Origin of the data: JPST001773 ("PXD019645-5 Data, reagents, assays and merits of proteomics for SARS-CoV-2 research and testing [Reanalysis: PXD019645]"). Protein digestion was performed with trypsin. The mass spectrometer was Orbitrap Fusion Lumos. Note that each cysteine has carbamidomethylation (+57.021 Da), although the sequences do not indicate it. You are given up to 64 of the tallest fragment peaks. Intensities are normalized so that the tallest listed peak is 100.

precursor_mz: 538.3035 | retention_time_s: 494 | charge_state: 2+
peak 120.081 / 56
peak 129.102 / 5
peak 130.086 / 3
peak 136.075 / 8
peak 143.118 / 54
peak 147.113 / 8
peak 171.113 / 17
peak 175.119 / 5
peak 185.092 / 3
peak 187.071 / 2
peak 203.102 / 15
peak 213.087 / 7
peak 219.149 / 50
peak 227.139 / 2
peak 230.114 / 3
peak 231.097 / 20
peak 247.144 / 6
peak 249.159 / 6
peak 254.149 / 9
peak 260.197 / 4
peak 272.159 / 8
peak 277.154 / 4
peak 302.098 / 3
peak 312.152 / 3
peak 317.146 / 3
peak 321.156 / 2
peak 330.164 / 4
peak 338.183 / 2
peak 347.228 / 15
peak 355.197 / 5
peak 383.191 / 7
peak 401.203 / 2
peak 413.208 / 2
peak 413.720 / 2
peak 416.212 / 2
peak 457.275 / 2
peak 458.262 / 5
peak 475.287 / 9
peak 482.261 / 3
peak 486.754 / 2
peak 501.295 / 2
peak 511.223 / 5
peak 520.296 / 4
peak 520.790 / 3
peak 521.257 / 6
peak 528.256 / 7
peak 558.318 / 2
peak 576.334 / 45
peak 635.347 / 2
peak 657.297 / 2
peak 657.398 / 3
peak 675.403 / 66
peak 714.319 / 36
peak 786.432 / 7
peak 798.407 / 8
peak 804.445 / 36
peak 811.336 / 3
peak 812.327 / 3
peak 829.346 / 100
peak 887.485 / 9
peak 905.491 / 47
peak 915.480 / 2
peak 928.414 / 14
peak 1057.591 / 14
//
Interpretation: GLTEVTQSLK, probability 99%
Monoisotopic mass: 1074.5921 Da
Error: +0.3 ppm
Bonds covered: 8 of 9
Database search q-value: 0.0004
Fragment assignments:
m/z 147.113: y1+
m/z 260.197: y2+
m/z 347.228: y3+
m/z 475.287: y4+
m/z 576.334: y5+
m/z 675.403: y6+
m/z 804.445: y7+
m/z 905.491: y8+
m/z 171.113: b2+
m/z 272.159: b3+
m/z 401.203: b4+
m/z 129.102: y1-H2O+
m/z 130.086: y1-NH3+
m/z 457.275: y4-H2O+
m/z 458.262: y4-NH3+
m/z 558.318: y5-H2O+
m/z 657.398: y6-H2O+
m/z 786.432: y7-H2O+
m/z 887.485: y8-H2O+
m/z 254.149: b3-H2O+
m/z 383.191: b4-H2O+
m/z 482.261: b5-H2O+
m/z 143.118: a2+
m/z 203.102: TE-CO internal
m/z 213.087: TE-H2O internal
m/z 230.114: TQ internal
m/z 231.097: TE internal
m/z 317.146: TQS internal
m/z 330.164: TEV internal
m/z 416.212: VTQS internal